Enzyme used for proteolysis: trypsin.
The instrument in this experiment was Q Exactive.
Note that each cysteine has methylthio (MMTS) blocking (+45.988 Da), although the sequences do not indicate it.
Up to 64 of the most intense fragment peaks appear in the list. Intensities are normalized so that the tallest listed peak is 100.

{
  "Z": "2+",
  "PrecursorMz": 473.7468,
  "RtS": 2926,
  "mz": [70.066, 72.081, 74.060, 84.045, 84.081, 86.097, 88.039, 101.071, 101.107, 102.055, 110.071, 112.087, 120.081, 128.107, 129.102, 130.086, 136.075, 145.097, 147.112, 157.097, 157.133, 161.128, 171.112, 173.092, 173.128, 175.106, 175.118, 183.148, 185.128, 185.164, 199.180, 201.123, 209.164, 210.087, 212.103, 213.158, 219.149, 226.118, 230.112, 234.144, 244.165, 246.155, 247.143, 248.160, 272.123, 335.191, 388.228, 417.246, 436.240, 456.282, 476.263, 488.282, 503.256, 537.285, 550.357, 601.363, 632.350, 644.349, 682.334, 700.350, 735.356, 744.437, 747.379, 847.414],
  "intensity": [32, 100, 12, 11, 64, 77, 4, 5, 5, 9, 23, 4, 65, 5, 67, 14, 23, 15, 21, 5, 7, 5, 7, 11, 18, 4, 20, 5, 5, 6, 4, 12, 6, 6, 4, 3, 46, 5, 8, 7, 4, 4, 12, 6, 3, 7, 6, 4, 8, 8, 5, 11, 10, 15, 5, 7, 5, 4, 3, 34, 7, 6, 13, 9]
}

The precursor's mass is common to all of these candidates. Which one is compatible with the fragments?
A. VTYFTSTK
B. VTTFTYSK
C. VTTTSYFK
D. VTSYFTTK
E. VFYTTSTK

E, that is, VFYTTSTK.

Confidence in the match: confident
Fragment annotation: 147.112 y1, 248.160 y2, 335.191 y3, 436.240 y4, 537.285 y5, 700.350 y6, 847.414 y7, 247.143 b2, 129.102 y1-H2O, 130.086 y1-NH3, 682.334 y6-H2O, 219.149 a2, 72.081 V immonium, 74.060 T immonium, 84.081 K-NH3 immonium, 101.107 K immonium, 120.081 F immonium, 136.075 Y immonium